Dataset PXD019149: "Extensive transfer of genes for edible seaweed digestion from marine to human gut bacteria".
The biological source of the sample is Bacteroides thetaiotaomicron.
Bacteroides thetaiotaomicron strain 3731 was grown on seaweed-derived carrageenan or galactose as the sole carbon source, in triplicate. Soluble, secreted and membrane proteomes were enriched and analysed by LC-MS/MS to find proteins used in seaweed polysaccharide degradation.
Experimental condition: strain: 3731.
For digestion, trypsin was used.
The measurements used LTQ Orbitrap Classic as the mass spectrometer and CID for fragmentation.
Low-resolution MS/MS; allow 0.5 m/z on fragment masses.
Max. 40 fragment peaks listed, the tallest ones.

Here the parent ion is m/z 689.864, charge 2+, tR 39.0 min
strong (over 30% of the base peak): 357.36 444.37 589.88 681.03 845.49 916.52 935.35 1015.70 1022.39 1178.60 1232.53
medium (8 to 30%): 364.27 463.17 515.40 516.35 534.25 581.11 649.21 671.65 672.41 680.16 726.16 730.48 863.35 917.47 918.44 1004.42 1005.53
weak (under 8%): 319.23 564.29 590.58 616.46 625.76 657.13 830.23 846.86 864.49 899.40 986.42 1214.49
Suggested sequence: TVYVADNTASPLK
How sure: 0.99
Chemical formula: C61H99N15O21 | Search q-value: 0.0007 | Measured neutral mass: 1377.713 Da | Order not shown by the fragments: T1-V2, P11-L12
Fragment assignments: 357.36 y3 +PLK, 444.37 y4 +S, 515.40 y5 +A, 616.46 y6 +T, 730.48 y7 +N, 845.49 y8 +D, 916.52 y9 +A, 1015.70 y10 +V, 1178.60 y11 +Y, 589.88 y11^2, 364.27 b3 +TVY, 463.17 b4 +V, 534.25 b5 +A, 649.21 b6 +D, 935.35 b9 +NTA, 1022.39 b10 +S, 1232.53 b12 +PL, 899.40 y9-17, 918.44 b9-17, 1004.42 b10-18, 1214.49 b12-18, 681.03 p-18^2